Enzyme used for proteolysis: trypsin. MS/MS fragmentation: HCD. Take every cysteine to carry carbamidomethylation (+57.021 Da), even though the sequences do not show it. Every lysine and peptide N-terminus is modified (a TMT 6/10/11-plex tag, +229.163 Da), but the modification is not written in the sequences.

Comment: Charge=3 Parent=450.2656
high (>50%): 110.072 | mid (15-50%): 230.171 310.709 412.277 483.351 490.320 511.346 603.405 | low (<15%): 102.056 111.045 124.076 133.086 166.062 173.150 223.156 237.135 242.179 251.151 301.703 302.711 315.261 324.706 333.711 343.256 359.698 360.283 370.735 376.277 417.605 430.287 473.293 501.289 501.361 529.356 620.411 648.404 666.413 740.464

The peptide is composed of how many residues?
A total of 7 residues.

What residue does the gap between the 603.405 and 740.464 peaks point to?
Spacing 137.059 -> histidine (H), residue mass 137.059.

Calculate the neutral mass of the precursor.
1347.775 Da, calculated as (m/z − 1.00728) × 3.

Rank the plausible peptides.
LS[+79.9663]VHINK
Match confidence: 99%

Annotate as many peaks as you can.
376.277 [y1+], 490.320 [y2+], 603.405 [y3+], 740.464 [y4+], 370.735 [y4++], 343.256 [b1+], 473.293 [y2-NH3+], 412.277 [b2-H3PO4+], 511.346 [b3-H3PO4+], 648.404 [b4-H3PO4+], 324.706 [b4-H3PO4++], 315.261 [a1+], 417.605 [p-H3PO4+++], 223.156 [internal HI-CO], 237.135 [internal VH], 251.151 [internal HI], 110.072 [Imm-H], 230.171 [tag ion]

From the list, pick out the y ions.
y1, y2, y3 and y4.

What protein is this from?
Metabotropic glutamate receptor 5 (Grm5, Q3UVX5), residues 932 to 938.